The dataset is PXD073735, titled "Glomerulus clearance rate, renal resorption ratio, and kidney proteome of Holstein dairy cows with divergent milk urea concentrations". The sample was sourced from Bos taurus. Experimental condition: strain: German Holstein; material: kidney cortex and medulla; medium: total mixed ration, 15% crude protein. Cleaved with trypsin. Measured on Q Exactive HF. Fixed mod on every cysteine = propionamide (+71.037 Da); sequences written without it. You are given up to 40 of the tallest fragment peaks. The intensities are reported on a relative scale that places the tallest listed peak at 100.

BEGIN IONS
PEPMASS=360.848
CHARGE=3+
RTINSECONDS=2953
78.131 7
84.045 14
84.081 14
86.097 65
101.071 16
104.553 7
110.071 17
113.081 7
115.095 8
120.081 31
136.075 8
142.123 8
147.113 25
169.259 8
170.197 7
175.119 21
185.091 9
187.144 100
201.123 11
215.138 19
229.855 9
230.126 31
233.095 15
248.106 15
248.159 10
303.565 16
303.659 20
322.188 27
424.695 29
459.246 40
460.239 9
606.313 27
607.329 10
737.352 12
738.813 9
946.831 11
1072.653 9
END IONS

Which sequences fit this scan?
TIEMFHFR
How sure: 0.99
Other contenders: none found

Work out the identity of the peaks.
| m/z | ion |
|---|---|
| 84.05 | immonium E-H2O |
| 86.10 | immonium L/I |
| 110.07 | immonium H |
| 120.08 | immonium F |
| 175.12 | y1 |
| 187.14 | a2 |
| 215.14 | b2 |
| 230.13 | y3++ |
| 303.66 | y4++ |
| 322.19 | y2 |
| 424.70 | y6-H2O++ |
| 459.25 | y3 |
| 606.31 | y4 |
| 737.35 | y5 |